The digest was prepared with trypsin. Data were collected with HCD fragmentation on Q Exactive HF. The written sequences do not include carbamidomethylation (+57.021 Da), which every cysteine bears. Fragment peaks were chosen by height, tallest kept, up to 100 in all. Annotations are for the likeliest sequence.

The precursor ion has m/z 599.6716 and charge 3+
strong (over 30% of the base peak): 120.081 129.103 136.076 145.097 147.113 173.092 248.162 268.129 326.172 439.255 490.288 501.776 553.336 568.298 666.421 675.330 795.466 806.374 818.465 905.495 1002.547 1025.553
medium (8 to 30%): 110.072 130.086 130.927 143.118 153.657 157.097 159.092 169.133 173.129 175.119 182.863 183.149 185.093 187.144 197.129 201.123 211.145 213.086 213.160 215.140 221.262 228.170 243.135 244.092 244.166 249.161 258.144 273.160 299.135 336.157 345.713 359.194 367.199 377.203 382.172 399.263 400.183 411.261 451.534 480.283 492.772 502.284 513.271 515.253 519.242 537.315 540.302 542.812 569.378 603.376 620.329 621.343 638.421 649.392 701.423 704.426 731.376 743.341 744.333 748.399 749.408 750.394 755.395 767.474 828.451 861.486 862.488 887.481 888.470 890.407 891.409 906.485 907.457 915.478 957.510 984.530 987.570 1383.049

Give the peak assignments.
129.103 (y1-H2O); 130.086 (y1-NH3); 147.113 (y1); 211.145 (b2-NH3); 228.170 (b2); 248.162 (y2); 299.135 (internal PSN); 326.172 (internal PLD); 359.194 (y3-H2O); 377.203 (y3); 400.183 (internal PSNT); 439.255 (internal PLDL); 490.288 (y4); 492.772 (y9-H2O++); 501.776 (y9++); 513.271 (internal PSNTI); 553.336 (b5); 568.298 (internal PLDLE); 603.376 (y5); 638.421 (a6); 649.392 (b6-NH3); 666.421 (b6); 704.426 (y6); 795.466 (b7); 818.465 (y7); 887.481 (y8-H2O); 888.470 (y8-NH3); 905.495 (y8); 984.530 (y9-H2O); 1002.547 (y9)

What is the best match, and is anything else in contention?
* KVPLDLEPSNTILETK (confidence 0.99)

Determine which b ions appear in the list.
b2, b5, b6 and b7.

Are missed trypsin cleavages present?
The peptide has 1, after K1.

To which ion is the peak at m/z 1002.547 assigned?
You are looking at y9 at m/z 1002.547, which corresponds to the last 9 residues (PSNTILETK), charge 1+.